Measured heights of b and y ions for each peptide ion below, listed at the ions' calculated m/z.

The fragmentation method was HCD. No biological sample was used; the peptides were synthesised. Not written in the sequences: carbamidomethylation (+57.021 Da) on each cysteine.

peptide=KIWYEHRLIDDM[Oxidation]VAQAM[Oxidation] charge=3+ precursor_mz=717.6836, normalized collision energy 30
166.0532(999) y1
237.0903(524) y2
365.1489(33) y3
428.2656(40) b3
436.1860(33) y4
620.3535(34) b9²⁺
677.8669(45) b10²⁺
735.3804(159) b11²⁺
808.8981(484) b12²⁺
858.4323(241) b13²⁺
893.9509(233) b14²⁺
957.9802(210) b15²⁺
993.4987(48) b16²⁺

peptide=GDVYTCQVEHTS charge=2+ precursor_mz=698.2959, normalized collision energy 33
106.0499(5) y1
173.0557(171) b2
207.0975(113) y2
272.1241(999) b3
344.1565(745) y3
430.6820(98) y7²⁺
435.1874(69) b4
473.1991(399) y4
481.2058(74) y8²⁺
536.2351(110) b5
562.7375(77) y9²⁺
572.2675(294) y5
696.2657(11) b6
700.3260(180) y6
824.3243(28) b7
860.3567(507) y7
961.4044(799) y8
1124.4677(377) y9
1223.5361(19) y10

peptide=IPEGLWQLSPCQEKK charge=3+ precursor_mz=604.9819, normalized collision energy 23
147.1128(38) y1
211.1441(77) b2
275.2078(43) y2
340.1867(29) b3
395.1998(121) y6²⁺
397.2082(24) b4
438.7158(84) y7²⁺
495.2579(36) y8²⁺
510.2922(33) b5
532.3090(7) y4
559.2872(27) y9²⁺
652.3268(49) y10²⁺
692.3396(10) y5
696.3715(36) b6
708.8688(11) y11²⁺
737.3796(146) y12²⁺
789.3923(363) y6
801.9009(390) y13²⁺
824.4301(161) b7
850.4272(999) y14²⁺
876.4244(151) y7
937.5142(62) b8
989.5084(69) y8
1024.5463(29) b9

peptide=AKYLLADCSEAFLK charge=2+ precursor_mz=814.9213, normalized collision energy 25
147.1128(138) y1
200.1394(443) b2
260.1969(141) y2
363.2027(255) b3
407.2653(92) y3
476.2867(291) b4
478.3024(118) y4
577.2816(14) y10²⁺
589.3708(402) b5
607.3450(34) y5
660.4079(211) b6
685.3265(20) b12²⁺
694.3770(67) y6
715.3552(86) y12²⁺
741.8685(28) b13²⁺
775.4349(147) b7
779.4027(100) y13²⁺
854.4077(225) y7
935.4655(30) b8
969.4346(467) y8
1022.4976(15) b9
1040.4717(999) y9
1151.5402(46) b10
1153.5558(696) y10
1222.5773(76) b11
1266.6399(375) y11
1369.6456(116) b12
1429.7031(407) y12
1482.7297(77) b13